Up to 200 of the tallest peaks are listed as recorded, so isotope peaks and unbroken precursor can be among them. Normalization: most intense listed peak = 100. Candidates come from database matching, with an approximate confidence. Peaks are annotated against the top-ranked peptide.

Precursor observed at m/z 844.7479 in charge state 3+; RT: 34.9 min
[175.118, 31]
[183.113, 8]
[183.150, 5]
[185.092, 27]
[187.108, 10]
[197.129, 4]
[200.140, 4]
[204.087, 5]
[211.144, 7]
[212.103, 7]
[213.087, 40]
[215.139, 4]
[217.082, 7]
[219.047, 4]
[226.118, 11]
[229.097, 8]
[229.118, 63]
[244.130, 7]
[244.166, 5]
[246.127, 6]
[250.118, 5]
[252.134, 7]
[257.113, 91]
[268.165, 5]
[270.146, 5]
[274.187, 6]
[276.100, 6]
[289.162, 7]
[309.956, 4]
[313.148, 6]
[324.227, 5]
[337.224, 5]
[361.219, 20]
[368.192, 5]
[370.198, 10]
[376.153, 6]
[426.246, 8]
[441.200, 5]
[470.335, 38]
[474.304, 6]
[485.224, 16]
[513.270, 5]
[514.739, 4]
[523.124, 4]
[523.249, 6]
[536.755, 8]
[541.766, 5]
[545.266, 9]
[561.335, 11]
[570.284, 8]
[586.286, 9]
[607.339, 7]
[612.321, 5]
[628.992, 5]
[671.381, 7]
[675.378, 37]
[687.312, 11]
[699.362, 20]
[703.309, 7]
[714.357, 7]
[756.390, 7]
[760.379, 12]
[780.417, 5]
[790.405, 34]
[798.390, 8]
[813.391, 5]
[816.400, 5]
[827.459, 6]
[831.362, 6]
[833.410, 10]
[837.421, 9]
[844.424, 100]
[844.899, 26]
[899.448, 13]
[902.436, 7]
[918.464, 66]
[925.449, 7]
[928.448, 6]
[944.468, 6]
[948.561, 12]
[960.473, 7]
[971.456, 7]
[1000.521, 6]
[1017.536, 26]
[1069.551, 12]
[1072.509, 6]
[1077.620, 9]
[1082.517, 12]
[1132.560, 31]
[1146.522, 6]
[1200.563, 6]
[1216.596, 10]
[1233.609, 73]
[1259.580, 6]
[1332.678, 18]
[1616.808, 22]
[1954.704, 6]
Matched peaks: y1 175.118, y2 274.187, y3 361.219, y4 474.304, y5 561.335, y6 675.378, y7 790.405, y8 918.464, y9 1017.536, y10 1132.560, y11 1233.609, y12 1332.678, b2 257.113, b3 370.198, b4 485.224, b9 1072.509, b9 2+ 536.755, b10 1200.563, a2 229.118, int. PS 185.092, int. SV 187.108, int. TD 217.082, int. DK 244.130, int. QM[Oxidation] 276.100, int. PSQ 313.148, int. PSQM[Oxidation]QV 687.312
Best hit: [Delta:H(2)C(2)]-TEIDKPSQM[Oxidation]QVTDVQDNSISVR, probability 0.70 / [Delta:H(2)C(2)]-TEIDKP[Oxidation]SQMQVTDVQDNSISVR, probability 0.10

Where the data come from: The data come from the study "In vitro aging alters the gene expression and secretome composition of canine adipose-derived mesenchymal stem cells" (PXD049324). Source species: Canis lupus familiaris. 48 h serum-free DMEM conditioned medium; TCA/deoxycholate precipitation, DTT/IAA, trypsin digestion; EASY-nLC 1200 C18 2 h gradient; Q Exactive Plus DDA top-12. Recorded for this sample: strain: adipose-derived mesenchymal stem cells; material: secretome (conditioned culture medium); health: healthy donor; medium: serum-free DMEM low glucose, 48 h; extract: TCA/deoxycholate protein precipitation, trypsin digest. Protease for the digest: trypsin. The measurements were made on Q Exactive Plus.